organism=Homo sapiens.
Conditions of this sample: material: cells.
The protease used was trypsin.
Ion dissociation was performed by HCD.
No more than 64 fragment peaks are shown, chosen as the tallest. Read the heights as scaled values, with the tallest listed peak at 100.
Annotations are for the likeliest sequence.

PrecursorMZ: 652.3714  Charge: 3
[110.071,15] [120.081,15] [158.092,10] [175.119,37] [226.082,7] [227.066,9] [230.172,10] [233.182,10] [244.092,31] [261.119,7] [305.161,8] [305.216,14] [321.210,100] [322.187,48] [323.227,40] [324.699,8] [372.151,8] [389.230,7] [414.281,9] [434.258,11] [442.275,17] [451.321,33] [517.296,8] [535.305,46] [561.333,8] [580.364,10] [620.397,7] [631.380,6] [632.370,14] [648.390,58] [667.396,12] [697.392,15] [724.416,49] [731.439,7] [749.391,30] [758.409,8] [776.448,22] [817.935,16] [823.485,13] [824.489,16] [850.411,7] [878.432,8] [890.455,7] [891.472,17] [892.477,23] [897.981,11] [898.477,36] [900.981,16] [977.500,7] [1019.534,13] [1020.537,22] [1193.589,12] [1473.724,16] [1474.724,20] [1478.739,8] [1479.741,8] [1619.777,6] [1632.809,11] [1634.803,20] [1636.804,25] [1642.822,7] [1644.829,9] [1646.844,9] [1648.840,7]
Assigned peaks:
451.321  y1
580.364  y2
667.396  y3
724.416  y4
823.485  y5
434.258  b1
535.305  b2
648.390  b3
776.448  b4
891.472  b5
1019.534  b6
517.296  b2-H2O
620.397  a3
372.151  internal QDQ
305.216  intact tag
Possible sequences:
1. (tmtpro)-ETIQDQLVGSEK(tmtpro)	0.99
Molecular formula: C72[13C]14H145N17[15N]4O29
Calculated monoisotopic mass: 1954.0868 Da
Error: +2.8 ppm
Matched intensity: 29%
Cleavages seen: 11 of 11
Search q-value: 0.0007
Protein match: Tumor necrosis factor receptor superfamily member 10D (TNFRSF10D, Q9UBN6)
Position in protein: 360-371
Taxon: Homo sapiens
Residues whose order the peaks leave open: none